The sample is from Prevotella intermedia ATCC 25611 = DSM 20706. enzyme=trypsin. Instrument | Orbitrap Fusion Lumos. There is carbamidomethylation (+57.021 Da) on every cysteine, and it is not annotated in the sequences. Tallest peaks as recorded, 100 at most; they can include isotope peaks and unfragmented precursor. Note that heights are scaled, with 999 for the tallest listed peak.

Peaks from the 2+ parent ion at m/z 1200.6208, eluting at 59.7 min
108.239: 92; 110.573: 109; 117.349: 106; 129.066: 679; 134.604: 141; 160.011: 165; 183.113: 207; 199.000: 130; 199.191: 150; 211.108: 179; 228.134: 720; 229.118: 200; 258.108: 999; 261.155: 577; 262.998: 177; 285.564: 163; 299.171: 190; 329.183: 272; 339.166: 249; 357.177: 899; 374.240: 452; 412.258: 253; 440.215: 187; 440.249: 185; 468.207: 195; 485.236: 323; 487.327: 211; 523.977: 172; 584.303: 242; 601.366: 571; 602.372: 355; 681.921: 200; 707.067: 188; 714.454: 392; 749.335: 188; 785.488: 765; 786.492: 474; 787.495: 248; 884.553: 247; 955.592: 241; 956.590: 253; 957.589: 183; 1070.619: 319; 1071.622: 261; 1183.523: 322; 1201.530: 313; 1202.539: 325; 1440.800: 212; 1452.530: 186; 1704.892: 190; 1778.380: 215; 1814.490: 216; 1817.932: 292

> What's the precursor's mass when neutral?
2399.227 Da, obtained as 2 × (m/z − 1.00728).

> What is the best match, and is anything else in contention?
* GAEVQVNDFEQLDAVALNILNK 0.99

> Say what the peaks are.
129.066 b2 | 211.108 int(EV-H2O) | 228.134 int(VQ) | 229.118 int(EV) | 258.108 b3 | 261.155 y2 | 299.171 int(ALN) | 329.183 a4 | 339.166 b4-H2O | 357.177 b4 | 374.240 y3 | 412.258 int(ALNI) | 468.207 b5-NH3 | 485.236 b5 | 487.327 y4 | 584.303 b6 | 601.366 y5 | 602.372 y5 13C | 714.454 y6 | 785.488 y7 | 786.492 y7 13C | 787.495 y7 13C2 | 884.553 y8 | 955.592 y9 | 956.590 y9 13C | 957.589 y9 13C2 | 1070.619 y10 | 1071.622 y10 13C | 1440.800 y13

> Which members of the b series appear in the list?
b2, b3, b4, b5 and b6.

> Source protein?
ABC transporter permease (CTM50_11710, A0A2D3NE40), residues 225 to 246 (other genes whose proteins hold it: 10).

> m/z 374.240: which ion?
The peak at m/z 374.240 is y3: the last 3 residues (LNK), charge 1+.

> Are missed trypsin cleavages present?
There are none.